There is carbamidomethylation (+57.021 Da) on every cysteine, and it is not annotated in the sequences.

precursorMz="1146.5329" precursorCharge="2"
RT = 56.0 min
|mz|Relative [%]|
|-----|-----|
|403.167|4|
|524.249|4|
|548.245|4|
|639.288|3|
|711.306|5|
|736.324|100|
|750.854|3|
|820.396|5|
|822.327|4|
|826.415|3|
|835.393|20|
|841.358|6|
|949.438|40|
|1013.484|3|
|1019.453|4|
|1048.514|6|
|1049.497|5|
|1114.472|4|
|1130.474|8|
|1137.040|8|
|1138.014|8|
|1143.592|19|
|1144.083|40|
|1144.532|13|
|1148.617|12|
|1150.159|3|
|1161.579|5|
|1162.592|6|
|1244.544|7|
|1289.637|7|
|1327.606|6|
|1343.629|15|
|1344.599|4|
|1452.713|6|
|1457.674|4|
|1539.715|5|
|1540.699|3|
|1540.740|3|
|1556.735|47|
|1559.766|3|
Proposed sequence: ANAGFSYEYQLVNVPDYEGR
How sure: confident, 99%
Modified residues: none | Calculated mass: 2291.0495 Da | Explained intensity: 68% | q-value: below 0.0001
Fragment matches: 524.249 [y4] | 548.245 [b6] | 711.306 [b7] | 736.324 [y6] | 822.327 [b8-H2O] | 835.393 [y7] | 949.438 [y8] | 1048.514 [y9] | 1138.014 [precursor-NH3^2+] | 1143.592 [y10-H2O] | 1161.579 [y10] | 1162.592 [y10 M+1] | 1244.544 [b11] | 1289.637 [y11] | 1343.629 [b12] | 1452.713 [y12] | 1457.674 [b13] | 1539.715 [b14-NH3] | 1556.735 [b14]

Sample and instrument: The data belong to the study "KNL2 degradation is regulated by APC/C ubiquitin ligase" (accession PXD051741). The sample derives from Arabidopsis thaliana. Conditions of this sample: extract: IgG bead affinity purification, in-gel tryptic digest. Cleaved with trypsin. What were the spectra measured on? maXis.